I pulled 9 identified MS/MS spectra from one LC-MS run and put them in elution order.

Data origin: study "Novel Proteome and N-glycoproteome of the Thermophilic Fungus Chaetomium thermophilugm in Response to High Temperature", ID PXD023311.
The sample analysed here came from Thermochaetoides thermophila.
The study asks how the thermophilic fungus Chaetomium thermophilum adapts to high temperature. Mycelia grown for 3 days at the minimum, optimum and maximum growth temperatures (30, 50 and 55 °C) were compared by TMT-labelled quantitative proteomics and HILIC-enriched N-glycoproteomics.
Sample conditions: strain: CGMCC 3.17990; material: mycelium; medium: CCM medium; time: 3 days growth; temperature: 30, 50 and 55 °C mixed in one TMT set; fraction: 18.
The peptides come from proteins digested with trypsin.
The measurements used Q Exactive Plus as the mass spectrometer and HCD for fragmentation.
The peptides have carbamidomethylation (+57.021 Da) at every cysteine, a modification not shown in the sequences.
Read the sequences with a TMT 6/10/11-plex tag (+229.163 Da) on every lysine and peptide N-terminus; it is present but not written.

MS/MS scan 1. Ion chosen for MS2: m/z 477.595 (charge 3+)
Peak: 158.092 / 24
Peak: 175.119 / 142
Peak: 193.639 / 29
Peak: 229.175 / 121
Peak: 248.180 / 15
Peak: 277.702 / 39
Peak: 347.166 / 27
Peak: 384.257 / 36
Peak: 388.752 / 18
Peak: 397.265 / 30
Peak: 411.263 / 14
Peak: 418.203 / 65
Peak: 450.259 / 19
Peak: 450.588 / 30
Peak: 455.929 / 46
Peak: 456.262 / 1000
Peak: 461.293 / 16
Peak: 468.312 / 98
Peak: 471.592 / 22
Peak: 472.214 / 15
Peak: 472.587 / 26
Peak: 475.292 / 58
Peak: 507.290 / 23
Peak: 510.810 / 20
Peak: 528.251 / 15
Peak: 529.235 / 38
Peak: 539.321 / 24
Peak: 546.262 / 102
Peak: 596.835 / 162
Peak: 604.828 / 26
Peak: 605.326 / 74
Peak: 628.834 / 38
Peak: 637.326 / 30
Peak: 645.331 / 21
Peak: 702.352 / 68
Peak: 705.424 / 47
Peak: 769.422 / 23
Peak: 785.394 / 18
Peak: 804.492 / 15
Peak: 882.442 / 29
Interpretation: RVPM(ox)GVQAGDR 0.99
Modified residues: oxidation on M4
Measured neutral mass: 1429.763 Da
Assigned peaks: [(158.092, "y1-NH3"), (175.119, "y1"), (193.639, "b1++"), (347.166, "y3"), (418.203, "y4"), (456.262, "precursor-CH4SO+++"), (468.312, "b2-NH3"), (471.592, "precursor-H2O+++"), (507.290, "b7++"), (528.251, "y5-H2O"), (529.235, "y5-NH3"), (546.262, "y5"), (628.834, "b10++"), (645.331, "y6"), (702.352, "y7"), (769.422, "b5-NH3"), (785.394, "y8-CH4SO"), (882.442, "y9-CH4SO")]

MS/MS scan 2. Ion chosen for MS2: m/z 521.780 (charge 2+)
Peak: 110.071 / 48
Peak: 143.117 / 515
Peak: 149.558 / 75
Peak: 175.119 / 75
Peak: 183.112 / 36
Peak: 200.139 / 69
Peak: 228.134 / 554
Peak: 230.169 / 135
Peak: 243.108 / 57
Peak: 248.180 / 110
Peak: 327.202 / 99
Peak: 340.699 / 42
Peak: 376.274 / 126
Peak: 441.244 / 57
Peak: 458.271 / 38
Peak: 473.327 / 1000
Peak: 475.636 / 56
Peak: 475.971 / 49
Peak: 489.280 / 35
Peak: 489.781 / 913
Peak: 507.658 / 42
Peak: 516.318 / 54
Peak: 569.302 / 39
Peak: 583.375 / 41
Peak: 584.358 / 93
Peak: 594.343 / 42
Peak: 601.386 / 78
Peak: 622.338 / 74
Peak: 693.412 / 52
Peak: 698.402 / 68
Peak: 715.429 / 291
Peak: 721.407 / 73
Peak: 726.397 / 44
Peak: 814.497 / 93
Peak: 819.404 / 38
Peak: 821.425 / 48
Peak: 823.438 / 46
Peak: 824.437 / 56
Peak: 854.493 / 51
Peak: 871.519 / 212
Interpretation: TAGYVM(ox)R 0.90
Modified residues: oxidation on M6
Measured neutral mass: 1041.545 Da
Assigned peaks: [(175.119, "y1"), (230.169, "intact tag"), (489.781, "precursor-CH4SO++"), (594.343, "a4"), (622.338, "b4"), (693.412, "a5"), (721.407, "b5")]

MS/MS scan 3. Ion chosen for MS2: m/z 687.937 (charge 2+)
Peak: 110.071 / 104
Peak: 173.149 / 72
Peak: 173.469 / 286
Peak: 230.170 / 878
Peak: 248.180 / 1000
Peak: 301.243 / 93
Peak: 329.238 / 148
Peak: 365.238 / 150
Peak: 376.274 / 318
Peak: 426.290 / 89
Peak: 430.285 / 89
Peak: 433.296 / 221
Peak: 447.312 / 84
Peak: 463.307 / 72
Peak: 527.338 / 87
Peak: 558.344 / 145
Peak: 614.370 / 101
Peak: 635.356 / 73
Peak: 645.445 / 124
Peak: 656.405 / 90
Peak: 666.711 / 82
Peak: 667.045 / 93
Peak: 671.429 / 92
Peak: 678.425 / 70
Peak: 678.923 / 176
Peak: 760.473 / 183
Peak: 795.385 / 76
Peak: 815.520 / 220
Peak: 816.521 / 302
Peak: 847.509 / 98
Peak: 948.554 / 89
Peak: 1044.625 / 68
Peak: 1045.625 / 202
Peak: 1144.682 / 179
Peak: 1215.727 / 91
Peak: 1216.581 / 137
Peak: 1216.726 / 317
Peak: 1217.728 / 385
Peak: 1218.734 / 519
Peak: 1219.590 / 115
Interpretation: TAAGVTVVAK 0.90
Modified residues: only the fixed ones
Measured neutral mass: 1373.859 Da
Assigned peaks: [(230.170, "intact tag"), (365.238, "y5-NH3++"), (376.274, "y1"), (430.285, "y2-NH3"), (447.312, "y2"), (645.445, "y4"), (678.923, "precursor-H2O++")]

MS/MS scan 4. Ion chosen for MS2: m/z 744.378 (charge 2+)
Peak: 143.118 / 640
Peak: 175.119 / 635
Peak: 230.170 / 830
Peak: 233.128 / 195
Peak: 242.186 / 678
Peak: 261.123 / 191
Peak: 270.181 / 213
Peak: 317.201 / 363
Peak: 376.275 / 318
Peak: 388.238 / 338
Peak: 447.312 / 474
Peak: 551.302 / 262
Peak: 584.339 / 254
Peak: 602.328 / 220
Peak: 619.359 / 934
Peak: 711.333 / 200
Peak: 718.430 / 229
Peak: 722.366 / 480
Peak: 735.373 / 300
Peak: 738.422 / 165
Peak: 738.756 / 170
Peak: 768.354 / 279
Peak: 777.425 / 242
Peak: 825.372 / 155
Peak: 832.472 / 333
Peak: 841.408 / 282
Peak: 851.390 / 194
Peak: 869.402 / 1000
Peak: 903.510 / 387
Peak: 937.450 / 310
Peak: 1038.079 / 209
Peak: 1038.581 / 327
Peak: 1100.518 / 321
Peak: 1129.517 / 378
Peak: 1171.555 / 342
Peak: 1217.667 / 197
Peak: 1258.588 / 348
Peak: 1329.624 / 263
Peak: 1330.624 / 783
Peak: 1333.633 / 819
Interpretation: SAYCGTPYLAR 0.99
Modified residues: only the fixed ones
Measured neutral mass: 1486.741 Da
Assigned peaks: [(175.119, "y1"), (230.170, "intact tag"), (233.128, "internal PY-CO"), (261.123, "internal PY"), (317.201, "b1"), (388.238, "b2"), (551.302, "b3"), (602.328, "y5-NH3"), (619.359, "y5"), (711.333, "b4"), (735.373, "precursor-H2O++"), (768.354, "b5"), (777.425, "y7"), (841.408, "a6"), (851.390, "b6-H2O"), (869.402, "b6"), (937.450, "y8"), (1100.518, "y9"), (1129.517, "b8"), (1171.555, "y10")]

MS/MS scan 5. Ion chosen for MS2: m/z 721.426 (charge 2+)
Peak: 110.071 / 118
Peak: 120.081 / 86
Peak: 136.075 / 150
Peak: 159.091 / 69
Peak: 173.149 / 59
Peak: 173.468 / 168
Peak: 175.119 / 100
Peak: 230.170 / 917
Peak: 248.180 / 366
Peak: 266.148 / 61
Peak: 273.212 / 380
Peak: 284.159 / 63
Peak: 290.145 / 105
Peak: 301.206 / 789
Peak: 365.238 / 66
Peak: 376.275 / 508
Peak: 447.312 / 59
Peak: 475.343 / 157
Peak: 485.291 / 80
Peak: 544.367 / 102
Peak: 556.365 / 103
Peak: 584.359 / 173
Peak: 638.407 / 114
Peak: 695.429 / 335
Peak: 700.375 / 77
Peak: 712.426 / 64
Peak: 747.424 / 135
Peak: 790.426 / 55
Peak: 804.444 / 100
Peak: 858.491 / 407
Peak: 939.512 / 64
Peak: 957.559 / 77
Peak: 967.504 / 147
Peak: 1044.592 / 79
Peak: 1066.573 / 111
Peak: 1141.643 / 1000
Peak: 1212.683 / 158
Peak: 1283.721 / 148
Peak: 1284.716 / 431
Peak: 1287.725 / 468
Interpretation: APSVYGYVK 0.99
Modified residues: only the fixed ones
Measured neutral mass: 1440.837 Da
Assigned peaks: [(136.075, "imm(Y)"), (230.170, "intact tag"), (266.148, "internal PSV-H2O"), (273.212, "a1"), (284.159, "internal PSV"), (301.206, "b1"), (376.275, "y1"), (475.343, "y2"), (485.291, "b3"), (556.365, "a4"), (584.359, "b4"), (638.407, "y3"), (695.429, "y4"), (712.426, "precursor-H2O++"), (747.424, "b5"), (804.444, "b6"), (858.491, "y5"), (939.512, "a7"), (957.559, "y6"), (967.504, "b7"), (1044.592, "y7"), (1066.573, "b8"), (1141.643, "y8")]

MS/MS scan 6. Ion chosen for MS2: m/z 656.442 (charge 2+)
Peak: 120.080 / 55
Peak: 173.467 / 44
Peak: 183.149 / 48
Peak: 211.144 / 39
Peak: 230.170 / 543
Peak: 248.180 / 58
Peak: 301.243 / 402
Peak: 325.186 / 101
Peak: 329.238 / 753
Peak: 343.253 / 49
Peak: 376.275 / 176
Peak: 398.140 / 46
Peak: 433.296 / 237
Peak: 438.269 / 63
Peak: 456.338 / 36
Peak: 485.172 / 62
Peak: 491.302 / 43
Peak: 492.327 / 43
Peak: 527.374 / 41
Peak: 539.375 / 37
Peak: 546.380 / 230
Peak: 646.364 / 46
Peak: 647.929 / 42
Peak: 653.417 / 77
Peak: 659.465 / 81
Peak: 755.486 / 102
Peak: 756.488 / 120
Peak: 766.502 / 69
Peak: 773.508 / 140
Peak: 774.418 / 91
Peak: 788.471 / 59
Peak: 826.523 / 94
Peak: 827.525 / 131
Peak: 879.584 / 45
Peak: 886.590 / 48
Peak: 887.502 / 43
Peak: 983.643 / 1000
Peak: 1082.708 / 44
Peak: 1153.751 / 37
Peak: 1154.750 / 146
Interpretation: VPLNILGK 0.99
Modified residues: only the fixed ones
Measured neutral mass: 1310.869 Da
Assigned peaks: [(183.149, "internal PL-CO"), (211.144, "internal PL"), (230.170, "intact tag"), (301.243, "a1"), (325.186, "internal PLN"), (329.238, "b1"), (376.275, "y1"), (433.296, "y2"), (438.269, "internal PLNI"), (492.327, "y7++"), (539.375, "b3"), (546.380, "y3"), (647.929, "precursor-NH3++"), (653.417, "b4"), (659.465, "y4"), (756.488, "y5-NH3"), (766.502, "b5"), (773.508, "y5"), (879.584, "b6"), (886.590, "y6"), (983.643, "y7")]

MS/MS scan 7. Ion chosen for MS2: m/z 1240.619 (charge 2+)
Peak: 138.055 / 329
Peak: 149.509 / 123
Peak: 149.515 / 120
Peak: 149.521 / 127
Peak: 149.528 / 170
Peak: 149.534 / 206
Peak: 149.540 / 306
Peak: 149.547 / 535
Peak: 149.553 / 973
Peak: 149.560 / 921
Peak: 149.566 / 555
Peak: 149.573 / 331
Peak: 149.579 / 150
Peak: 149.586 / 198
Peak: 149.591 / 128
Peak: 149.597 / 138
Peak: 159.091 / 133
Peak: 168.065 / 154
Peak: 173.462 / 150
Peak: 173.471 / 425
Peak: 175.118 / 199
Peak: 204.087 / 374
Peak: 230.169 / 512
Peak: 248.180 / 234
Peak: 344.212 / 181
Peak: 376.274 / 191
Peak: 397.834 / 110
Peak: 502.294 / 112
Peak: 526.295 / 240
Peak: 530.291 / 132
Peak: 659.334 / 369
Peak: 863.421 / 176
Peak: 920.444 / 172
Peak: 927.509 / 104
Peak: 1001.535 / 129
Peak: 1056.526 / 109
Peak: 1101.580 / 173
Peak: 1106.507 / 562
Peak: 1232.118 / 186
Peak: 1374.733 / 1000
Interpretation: NWEGFGADPYLQGVAGAETIR 0.90
Modified residues: only the fixed ones
Measured neutral mass: 2479.223 Da
Assigned peaks: [(159.091, "imm(W)"), (175.118, "y1"), (230.169, "intact tag"), (344.212, "b1"), (502.294, "a2"), (530.291, "b2"), (659.334, "b3"), (863.421, "b5"), (920.444, "b6"), (1001.535, "y10"), (1106.507, "b8"), (1232.118, "precursor-NH3++"), (1374.733, "y13")]

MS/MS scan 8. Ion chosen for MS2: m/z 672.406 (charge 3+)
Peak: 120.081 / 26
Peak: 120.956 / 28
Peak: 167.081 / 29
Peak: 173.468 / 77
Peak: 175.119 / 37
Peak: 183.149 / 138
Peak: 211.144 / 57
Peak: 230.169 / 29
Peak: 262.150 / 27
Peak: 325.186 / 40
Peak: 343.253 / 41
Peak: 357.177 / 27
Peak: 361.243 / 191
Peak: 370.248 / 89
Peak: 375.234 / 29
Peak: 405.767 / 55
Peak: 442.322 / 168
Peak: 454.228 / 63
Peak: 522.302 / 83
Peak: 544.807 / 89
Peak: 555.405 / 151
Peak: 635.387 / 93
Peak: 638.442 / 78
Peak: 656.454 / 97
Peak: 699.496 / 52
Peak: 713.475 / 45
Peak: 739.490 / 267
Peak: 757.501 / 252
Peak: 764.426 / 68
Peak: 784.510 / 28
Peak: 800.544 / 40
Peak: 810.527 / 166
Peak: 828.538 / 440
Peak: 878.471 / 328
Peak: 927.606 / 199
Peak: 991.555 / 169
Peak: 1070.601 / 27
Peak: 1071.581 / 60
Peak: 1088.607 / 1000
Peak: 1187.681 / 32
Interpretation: LVLTTAVPLNELFLSR 0.99
Modified residues: only the fixed ones
Measured neutral mass: 2014.196 Da
Assigned peaks: [(120.081, "imm(F)"), (175.119, "y1"), (183.149, "internal PL-CO"), (211.144, "internal PL"), (230.169, "intact tag"), (262.150, "y2"), (325.186, "internal PLN"), (343.253, "b1"), (357.177, "internal LNE"), (375.234, "y3"), (442.322, "b2"), (454.228, "internal PLNE"), (522.302, "y4"), (544.807, "y9++"), (555.405, "b3"), (635.387, "y5"), (638.442, "b4-H2O"), (656.454, "b4"), (739.490, "b5-H2O"), (757.501, "b5"), (764.426, "y6"), (800.544, "a6"), (810.527, "b6-H2O"), (828.538, "b6"), (878.471, "y7"), (927.606, "b7"), (991.555, "y8"), (1070.601, "y9-H2O"), (1071.581, "y9-NH3"), (1088.607, "y9"), (1187.681, "y10")]

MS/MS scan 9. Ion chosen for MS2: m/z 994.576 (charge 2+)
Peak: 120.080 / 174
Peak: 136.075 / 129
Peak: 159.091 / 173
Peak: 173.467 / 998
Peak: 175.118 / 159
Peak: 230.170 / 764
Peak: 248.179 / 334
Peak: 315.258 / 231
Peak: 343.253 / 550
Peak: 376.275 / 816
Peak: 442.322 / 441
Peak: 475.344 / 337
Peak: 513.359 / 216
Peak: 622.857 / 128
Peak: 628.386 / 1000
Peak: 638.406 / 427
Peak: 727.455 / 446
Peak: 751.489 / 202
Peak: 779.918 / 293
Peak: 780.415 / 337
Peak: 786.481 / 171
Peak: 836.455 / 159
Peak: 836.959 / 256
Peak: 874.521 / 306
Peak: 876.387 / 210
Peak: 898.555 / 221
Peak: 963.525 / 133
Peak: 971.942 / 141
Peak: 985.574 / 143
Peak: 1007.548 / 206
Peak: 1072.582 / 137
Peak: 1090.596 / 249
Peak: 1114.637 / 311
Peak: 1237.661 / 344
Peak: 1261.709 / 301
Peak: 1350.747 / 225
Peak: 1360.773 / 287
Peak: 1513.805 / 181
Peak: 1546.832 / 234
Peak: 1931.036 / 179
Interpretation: LVADVFSEFLYVK 0.99
Modified residues: only the fixed ones
Measured neutral mass: 1987.137 Da
Assigned peaks: [(120.080, "imm(F)"), (136.075, "imm(Y)"), (230.170, "intact tag"), (315.258, "a1"), (343.253, "b1"), (376.275, "y1"), (442.322, "b2"), (475.344, "y2"), (513.359, "b3"), (628.386, "b4"), (638.406, "y3"), (727.455, "b5"), (751.489, "y4"), (874.521, "b6"), (898.555, "y5"), (985.574, "precursor-H2O++"), (1072.582, "b8-H2O"), (1090.596, "b8"), (1114.637, "y7"), (1237.661, "b9"), (1261.709, "y8"), (1350.747, "b10"), (1360.773, "y9"), (1513.805, "b11"), (1546.832, "y11")]